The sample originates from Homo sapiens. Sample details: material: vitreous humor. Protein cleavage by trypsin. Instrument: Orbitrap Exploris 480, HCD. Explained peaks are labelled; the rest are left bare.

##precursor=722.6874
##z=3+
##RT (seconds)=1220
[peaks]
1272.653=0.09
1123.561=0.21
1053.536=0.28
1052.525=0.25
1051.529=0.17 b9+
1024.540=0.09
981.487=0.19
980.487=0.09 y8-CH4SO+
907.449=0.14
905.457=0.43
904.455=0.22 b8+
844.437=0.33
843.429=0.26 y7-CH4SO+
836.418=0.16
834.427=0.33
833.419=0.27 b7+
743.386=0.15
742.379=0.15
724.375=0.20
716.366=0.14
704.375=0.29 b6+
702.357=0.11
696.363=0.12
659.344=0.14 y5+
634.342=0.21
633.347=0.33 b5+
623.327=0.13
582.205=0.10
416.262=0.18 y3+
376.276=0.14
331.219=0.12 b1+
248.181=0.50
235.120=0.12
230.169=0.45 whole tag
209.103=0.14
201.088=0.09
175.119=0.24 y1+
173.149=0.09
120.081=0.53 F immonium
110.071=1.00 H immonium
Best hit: [TMT6plex]-TSGSAAEAFAHTM[Oxidation]QDLQR
Estimated probability: 0.95
Modifications: a TMT 6/10/11-plex tag on the N-terminus and oxidation on M13; Elemental formula: C87[13C]4H145N26[15N]O32S; Matched intensity: 47%; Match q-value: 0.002; Precursor neutral mass: 2165.040 Da; Termini: one end was not made by the enzyme; Stretches of unproven order: S2-A5, A10-M13, Q14-D15, L16-Q17